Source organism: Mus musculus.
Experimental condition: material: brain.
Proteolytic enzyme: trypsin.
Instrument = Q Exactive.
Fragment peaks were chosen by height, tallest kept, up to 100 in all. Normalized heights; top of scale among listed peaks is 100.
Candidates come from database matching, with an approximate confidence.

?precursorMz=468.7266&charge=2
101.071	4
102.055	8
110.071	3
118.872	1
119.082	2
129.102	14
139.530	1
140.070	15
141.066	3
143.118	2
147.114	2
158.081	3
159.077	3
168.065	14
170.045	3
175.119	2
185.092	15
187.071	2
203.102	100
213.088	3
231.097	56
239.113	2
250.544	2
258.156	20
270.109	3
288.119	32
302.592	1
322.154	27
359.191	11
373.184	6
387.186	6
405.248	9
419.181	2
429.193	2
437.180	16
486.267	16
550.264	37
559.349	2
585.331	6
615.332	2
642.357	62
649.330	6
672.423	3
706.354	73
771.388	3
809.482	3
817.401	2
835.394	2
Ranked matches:
1. TEGVIDM(ox)R, 99%
Molecular formula: C37H65N11O15S; Calculated mass: 935.4382 Da; Error: +0.4 ppm; Matched intensity: 81%; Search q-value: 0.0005; Source protein: Potassium voltage-gated channel subfamily B member 1 (Kcnb1, Q03717); Residues: 576-583; Order not fixed by the main ion series: none
Interpreted peaks:
mz,ion
102.055,imm E
159.077,internal EG-CO
175.119,y1
187.071,internal EG
203.102,a2
213.088,b2-H2O
231.097,b2
258.156,y2-CH4SO
270.109,b3-H2O
288.119,b3
322.154,y2
359.191,a4
373.184,y3-CH4SO
387.186,b4
437.180,y3
486.267,y4-CH4SO
550.264,y4
585.331,y5-CH4SO
642.357,y6-CH4SO
649.330,y5
706.354,y6
835.394,y7